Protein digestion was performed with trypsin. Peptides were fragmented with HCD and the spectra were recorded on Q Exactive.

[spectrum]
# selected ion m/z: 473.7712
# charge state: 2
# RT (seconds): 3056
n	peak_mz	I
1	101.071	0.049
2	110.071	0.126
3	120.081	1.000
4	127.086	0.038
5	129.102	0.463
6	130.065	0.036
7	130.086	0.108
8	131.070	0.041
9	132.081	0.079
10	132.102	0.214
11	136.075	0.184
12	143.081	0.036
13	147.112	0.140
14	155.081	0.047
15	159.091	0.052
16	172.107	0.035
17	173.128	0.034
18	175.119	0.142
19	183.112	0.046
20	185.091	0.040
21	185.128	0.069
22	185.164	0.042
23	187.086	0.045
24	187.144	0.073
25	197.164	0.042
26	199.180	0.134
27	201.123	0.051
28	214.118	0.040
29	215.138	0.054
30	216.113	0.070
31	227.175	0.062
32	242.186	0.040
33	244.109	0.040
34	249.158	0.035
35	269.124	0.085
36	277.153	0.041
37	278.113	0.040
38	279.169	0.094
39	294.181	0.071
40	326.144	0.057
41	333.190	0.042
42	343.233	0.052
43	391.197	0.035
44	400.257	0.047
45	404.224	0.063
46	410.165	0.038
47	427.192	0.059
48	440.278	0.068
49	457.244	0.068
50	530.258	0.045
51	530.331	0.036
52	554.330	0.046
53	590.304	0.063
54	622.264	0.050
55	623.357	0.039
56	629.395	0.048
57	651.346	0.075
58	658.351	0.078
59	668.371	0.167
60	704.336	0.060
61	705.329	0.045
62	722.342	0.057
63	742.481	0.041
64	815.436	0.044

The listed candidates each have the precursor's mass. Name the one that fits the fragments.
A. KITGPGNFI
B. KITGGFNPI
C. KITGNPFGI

Selected: A, KITGPGNFI. Matched fragment ions of the b and y series: 9 for A, 5 for B and 5 for C.

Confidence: 99%
Ions assigned: imm(F) at 120.081 | y1+ at 132.102 | b7+ at 668.371 | y2+ at 279.169 | PGN internal at 269.124 | b7-NH3+ at 651.346 | GPGN internal at 326.144 | b3+ at 343.233 | b4+ at 400.257 | b6+ at 554.330 | y5-NH3+ at 530.258 | b8+ at 815.436 | b2+ at 242.186 | b5++ at 249.158